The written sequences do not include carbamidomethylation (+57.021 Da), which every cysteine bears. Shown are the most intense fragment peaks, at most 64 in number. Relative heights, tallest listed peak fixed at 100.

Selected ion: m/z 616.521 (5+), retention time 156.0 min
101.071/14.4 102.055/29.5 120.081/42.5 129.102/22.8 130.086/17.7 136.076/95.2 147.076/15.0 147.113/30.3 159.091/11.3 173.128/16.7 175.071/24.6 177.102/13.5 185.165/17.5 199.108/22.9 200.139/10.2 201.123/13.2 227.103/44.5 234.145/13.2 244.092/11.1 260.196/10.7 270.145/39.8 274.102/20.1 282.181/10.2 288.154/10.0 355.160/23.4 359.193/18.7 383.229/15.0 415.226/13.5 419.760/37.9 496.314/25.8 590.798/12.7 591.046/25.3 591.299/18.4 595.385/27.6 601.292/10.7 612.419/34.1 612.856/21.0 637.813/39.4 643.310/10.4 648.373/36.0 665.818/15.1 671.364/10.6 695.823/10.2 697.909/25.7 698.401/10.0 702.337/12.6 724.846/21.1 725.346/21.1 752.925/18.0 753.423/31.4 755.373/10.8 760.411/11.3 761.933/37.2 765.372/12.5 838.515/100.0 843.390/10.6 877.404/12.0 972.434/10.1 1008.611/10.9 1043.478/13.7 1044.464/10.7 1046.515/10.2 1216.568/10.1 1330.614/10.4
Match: SSLAEEAARATENPEQVASEGLPEPVLRK [probable, 90%]
Formula: C130H216N38O48 | Calculated monoisotopic mass: 3077.5629 Da | Matched intensity: 58% | Cleavages seen: 13 of 28 | Species: Homo sapiens | Neutral mass: 3077.569 Da | Residues the ladder does not order: E5-E12, P14-E15, S19-E20, G21-L22, P23-E24, P25-R28
Fragment ions: 147.113 is y1; 612.419 is y5; 838.515 is y7; 419.760 is y7²⁺; 1008.611 is y9; 612.856 is y11²⁺; 648.373 is y12²⁺; 697.909 is y13²⁺; 761.933 is y14²⁺; 175.071 is b2; 288.154 is b3; 359.193 is b4; 1216.568 is b12; 1330.614 is b13; 665.818 is b13²⁺; 129.102 is y1-H2O; 130.086 is y1-NH3; 200.139 is y3-NH3²⁺; 595.385 is y5-NH3; 752.925 is y14-H2O²⁺; 753.423 is y14-NH3²⁺; 270.145 is b3-H2O; 147.076 is a2; 173.128 is internal-SL-CO; 199.108 is internal-PE-CO; 201.123 is internal-SL; 227.103 is internal-PE; 244.092 is internal-EN; 274.102 is internal-SEG; 355.160 is internal-PEQ; 101.071 is immonium Q; 102.055 is immonium E

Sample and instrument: Sampled organism(s): Homo sapiens. Conditions of this sample: material: colorectal tissue, microdissected cells (FFPE); clinical group: adenoma. Ion dissociation was performed by HCD.